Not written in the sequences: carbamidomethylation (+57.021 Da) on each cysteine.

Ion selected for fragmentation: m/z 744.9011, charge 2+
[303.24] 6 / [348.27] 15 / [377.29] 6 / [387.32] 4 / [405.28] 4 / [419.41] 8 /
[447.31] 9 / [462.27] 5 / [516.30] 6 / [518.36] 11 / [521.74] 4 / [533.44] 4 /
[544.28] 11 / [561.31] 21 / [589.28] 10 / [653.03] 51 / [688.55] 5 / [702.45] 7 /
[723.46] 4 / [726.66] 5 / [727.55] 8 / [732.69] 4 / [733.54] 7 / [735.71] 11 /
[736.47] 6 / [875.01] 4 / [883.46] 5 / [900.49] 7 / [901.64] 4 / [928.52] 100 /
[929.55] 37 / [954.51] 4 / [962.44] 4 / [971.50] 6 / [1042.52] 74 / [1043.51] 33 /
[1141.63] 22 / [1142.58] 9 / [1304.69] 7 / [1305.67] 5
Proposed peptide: LAYVNPELALEEK (confidence 99%)
Chemical formula: C68H109N15O22
Monoisotopic mass: 1487.7872 Da
Share of listed intensity explained: 89%
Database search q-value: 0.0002
Residues the ladder does not order: P6-E7, E11-K13
Peak annotations:
[303.24] 6 "unknown" / [348.27] 15 "b3+" / [377.29] 6 "unknown" / [387.32] 4 "y3-H2O+" / [405.28] 4 "y3+" / [419.41] 8 "a4+" /
[447.31] 9 "b4+" / [462.27] 5 "unknown" / [516.30] 6 "unknown" / [518.36] 11 "y4+" / [521.74] 4 "y9++" / [533.44] 4 "a5+" /
[544.28] 11 "b5-NH3+" / [561.31] 21 "b5+" / [589.28] 10 "y5+" / [653.03] 51 "y11++" / [688.55] 5 "y12++" / [702.45] 7 "y6+" /
[723.46] 4 "unknown" / [726.66] 5 "unknown" / [727.55] 8 "unknown" / [732.69] 4 "unknown" / [733.54] 7 "unknown" / [735.71] 11 "precursor-H2O++" /
[736.47] 6 "unknown" / [875.01] 4 "unknown" / [883.46] 5 "b8-NH3+" / [900.49] 7 "b8+" / [901.64] 4 "b8+ iso1" / [928.52] 100 "y8+" /
[929.55] 37 "y8+ iso1" / [954.51] 4 "b9-NH3+" / [962.44] 4 "unknown" / [971.50] 6 "b9+" / [1042.52] 74 "y9+" / [1043.51] 33 "y9+ iso1" /
[1141.63] 22 "y10+" / [1142.58] 9 "y10+ iso1" / [1304.69] 7 "y11+" / [1305.67] 5 "y11+ iso1"

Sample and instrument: The sample comes from Magallana gigas. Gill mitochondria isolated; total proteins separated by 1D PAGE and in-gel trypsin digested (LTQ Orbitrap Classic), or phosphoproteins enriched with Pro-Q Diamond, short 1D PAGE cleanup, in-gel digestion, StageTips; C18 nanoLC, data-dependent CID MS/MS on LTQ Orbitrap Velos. Conditions of this sample: material: gill mitochondria; extract: phosphoprotein-enriched mitochondrial proteins. The protease used was trypsin. Fragment masses are of low resolution, good to about 0.5 m/z.